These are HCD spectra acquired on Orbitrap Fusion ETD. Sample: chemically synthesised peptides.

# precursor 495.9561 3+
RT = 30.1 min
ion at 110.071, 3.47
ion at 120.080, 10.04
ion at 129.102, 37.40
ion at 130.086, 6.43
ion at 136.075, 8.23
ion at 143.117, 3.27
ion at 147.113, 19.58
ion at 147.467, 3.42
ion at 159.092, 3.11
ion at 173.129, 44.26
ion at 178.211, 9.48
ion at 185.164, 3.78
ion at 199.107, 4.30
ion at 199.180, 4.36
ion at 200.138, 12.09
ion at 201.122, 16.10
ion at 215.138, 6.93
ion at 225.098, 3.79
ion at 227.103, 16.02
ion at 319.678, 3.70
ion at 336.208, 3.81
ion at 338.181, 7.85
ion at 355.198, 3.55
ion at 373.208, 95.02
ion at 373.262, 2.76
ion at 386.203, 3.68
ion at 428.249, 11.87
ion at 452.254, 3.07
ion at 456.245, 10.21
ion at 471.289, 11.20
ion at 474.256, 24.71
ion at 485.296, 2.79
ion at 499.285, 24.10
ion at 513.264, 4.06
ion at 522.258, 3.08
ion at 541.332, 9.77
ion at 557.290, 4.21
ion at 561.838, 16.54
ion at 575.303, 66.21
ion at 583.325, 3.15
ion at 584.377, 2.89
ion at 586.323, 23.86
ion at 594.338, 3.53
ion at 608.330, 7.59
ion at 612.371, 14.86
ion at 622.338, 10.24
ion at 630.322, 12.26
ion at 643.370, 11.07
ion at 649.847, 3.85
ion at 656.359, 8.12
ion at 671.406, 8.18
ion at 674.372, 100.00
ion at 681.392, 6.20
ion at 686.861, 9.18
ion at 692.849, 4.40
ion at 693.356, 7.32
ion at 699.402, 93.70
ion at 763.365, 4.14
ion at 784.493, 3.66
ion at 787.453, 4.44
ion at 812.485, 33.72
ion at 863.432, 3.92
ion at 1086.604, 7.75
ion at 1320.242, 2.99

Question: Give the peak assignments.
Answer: y1-H2O at 129.102 | y1-NH3 at 130.086 | y1 at 147.113 | a2 at 173.129 | int TP at 199.107 | int AK at 200.138 | b2 at 201.122 | int PE at 227.103 | y3-H2O at 355.198 | y3 at 373.208 | int AKAD at 386.203 | int KADL at 428.249 | y4-H2O at 456.245 | b5 at 471.289 | y4 at 474.256 | y9-H2O²⁺ at 499.285 | y5-H2O at 557.290 | y5 at 575.303 | b6 at 586.323 | y12²⁺ at 643.370 | y6-H2O at 656.359 | a7 at 671.406 | y6 at 674.372 | b7-H2O at 681.392 | b7 at 699.402 | a8 at 784.493 | y7 at 787.453 | b8 at 812.485 | y10 at 1086.604

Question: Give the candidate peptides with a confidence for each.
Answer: SIAKADLIVTTPEK, firm, 99%

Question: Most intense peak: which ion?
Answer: The annotation at m/z 674.372 is y6, which stands for the last 6 residues (VTTPEK), charge 1+.

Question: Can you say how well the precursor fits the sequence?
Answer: Compared with the calculated m/z (495.9556), the error amounts to +1.0 ppm.

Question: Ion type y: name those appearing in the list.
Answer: y1, y3, y4, y5, y6, y7, y10 and y12.

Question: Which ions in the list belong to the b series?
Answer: b2, b5, b6, b7 and b8.